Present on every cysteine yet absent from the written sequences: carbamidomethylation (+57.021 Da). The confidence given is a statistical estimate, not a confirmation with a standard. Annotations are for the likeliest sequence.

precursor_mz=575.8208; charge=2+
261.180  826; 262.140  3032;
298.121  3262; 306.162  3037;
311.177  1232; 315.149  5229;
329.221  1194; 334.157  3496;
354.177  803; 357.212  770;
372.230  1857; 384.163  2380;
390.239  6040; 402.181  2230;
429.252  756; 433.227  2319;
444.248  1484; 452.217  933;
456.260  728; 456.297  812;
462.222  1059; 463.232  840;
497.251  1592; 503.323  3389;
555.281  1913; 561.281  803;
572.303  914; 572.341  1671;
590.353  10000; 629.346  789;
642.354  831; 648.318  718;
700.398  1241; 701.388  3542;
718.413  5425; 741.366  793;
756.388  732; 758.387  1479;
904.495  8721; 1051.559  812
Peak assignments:
* 262.140 = y2 +DK
* 390.239 = y3 +K
* 503.323 = y4 +I
* 590.353 = y5 +S
* 718.413 = y6 +Q
* 904.495 = y7 +W
* 1051.559 = y8 +F
* 433.227 = b3 +VFW
* 561.281 = b4 +Q
* 648.318 = b5 +S
* 372.230 = y3-H2O
* 572.341 = y5-H2O
* 700.398 = y6-H2O
* 701.388 = y6-NH3
* 306.162 = internal FW-CO
* 315.149 = internal WQ
* 329.221 = internal SIK
* 334.157 = internal FW
* 402.181 = internal WQS
* 444.248 = internal SIKD
Proposed sequence: VFWQSIKDK
Probability: 99%
Elemental formula: C55H83N13O14
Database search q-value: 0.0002
Measured neutral mass: 1149.627 Da
Order taken from the database: D8-K9

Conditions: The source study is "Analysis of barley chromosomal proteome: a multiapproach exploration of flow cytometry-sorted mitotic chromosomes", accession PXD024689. Sample from Hordeum vulgare. Recorded for this sample: strain: Morex. Protease: trypsin. The mass spectrometer used for acquisition was maXis.